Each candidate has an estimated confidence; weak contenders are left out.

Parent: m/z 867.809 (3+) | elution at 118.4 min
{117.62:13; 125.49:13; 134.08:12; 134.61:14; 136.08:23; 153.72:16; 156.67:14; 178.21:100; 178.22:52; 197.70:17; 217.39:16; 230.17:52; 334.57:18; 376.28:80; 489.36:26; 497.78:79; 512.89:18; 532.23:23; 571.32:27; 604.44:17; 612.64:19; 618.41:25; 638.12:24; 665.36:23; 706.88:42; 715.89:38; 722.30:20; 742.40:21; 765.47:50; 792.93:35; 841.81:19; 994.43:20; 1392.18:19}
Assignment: [TMT6plex]-YK[TMT6plex]EDFSTTATAYFEIK[TMT6plex] (confidence 99%)
Chemical formula: C113[13C]12H188N21[15N]3O35 | Share of listed intensity explained: 53% | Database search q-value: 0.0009 | Species: Felis catus | Order not shown by the fragments: Y1-D4, S6-T7, A9-Y12
Labelled peaks: 376.28: y1, 497.78: b4++, 230.17: intact tag, 765.47: y4, 706.88: b8-H2O++, 715.89: b8++, 792.93: b10-H2O++, 571.32: b5++, 489.36: y2, 618.41: y3, 136.08: immonium Y, 665.36: b7++, 742.40: b9-H2O++

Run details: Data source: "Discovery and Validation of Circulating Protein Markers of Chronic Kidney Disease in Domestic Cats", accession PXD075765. The sample is from Felis catus. The proteins underwent trypsin digestion. The instrument was Orbitrap Fusion Lumos.